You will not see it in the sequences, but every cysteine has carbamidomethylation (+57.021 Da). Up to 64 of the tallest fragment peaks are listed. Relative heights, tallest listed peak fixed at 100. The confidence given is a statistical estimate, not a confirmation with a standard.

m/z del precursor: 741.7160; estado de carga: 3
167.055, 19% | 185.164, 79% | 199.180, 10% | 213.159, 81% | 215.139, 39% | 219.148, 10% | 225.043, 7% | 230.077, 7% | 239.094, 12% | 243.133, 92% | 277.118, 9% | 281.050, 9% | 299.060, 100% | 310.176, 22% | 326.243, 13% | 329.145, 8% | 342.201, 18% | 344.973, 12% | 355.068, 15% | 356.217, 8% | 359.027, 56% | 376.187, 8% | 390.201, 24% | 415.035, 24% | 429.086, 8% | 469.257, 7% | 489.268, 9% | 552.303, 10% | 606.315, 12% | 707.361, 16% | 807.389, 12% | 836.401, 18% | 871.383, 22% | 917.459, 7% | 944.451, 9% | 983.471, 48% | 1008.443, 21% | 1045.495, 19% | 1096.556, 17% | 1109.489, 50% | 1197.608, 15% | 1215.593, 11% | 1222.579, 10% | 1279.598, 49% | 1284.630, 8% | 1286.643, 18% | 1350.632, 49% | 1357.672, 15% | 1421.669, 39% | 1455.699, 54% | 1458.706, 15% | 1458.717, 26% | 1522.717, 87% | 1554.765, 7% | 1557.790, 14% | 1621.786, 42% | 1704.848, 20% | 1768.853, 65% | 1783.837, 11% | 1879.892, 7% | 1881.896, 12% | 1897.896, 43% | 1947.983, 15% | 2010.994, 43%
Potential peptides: {"VLLEFVTAAGITHGM(ox)DELYK": "secure, 99%"}
Modified residues: oxidation on M15
Molecular formula: C101H159N23O31S
Monoisotopic mass: 2222.1293 Da
Mass error: -1.4 ppm
Matched intensity: 65%
Backbone bonds with an ion: 14 of 19
Organism: Aequorea victoria
Neutral mass: 2222.126 Da
Order not fixed by the main ion series: V1-L2, G14-D16, E17-L18, Y19-K20
Peak assignments: 185.164 is a2, 213.159 is b2, 215.139 is int. IT, 243.133 is int. LE, 277.118 is int. EF, 310.176 is y2, 326.243 is b3, 356.217 is int. LLE, 376.187 is int. EFV, 390.201 is int. LEF, 489.268 is int. LEFV, 552.303 is y4, 807.389 is y7-64, 871.383 is y7, 944.451 is y8-64, 1008.443 is y8, 1045.495 is y9-64, 1109.489 is y9, 1215.593 is y11-64, 1222.579 is y10, 1279.598 is y11, 1286.643 is y12-64, 1350.632 is y12, 1357.672 is y13-64, 1421.669 is y13, 1458.717 is y14-64, 1522.717 is y14, 1557.790 is y15-64, 1621.786 is y15, 1704.848 is y16-64, 1768.853 is y16, 1879.892 is y17-18, 1897.896 is y17, 2010.994 is y18

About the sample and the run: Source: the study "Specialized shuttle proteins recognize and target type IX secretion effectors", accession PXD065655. Biological source: Flavobacterium johnsoniae. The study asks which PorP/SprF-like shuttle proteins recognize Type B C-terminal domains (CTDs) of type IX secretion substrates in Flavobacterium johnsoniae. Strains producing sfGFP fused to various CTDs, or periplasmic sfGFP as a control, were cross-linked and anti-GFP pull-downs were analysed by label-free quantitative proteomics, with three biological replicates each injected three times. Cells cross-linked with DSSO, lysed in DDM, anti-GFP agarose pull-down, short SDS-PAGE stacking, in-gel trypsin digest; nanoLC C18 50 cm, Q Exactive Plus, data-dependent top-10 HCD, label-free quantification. Enzyme: trypsin. The instrument used was Q Exactive Plus. Fragments with a clear isotope pattern were recalculated as singly charged ions.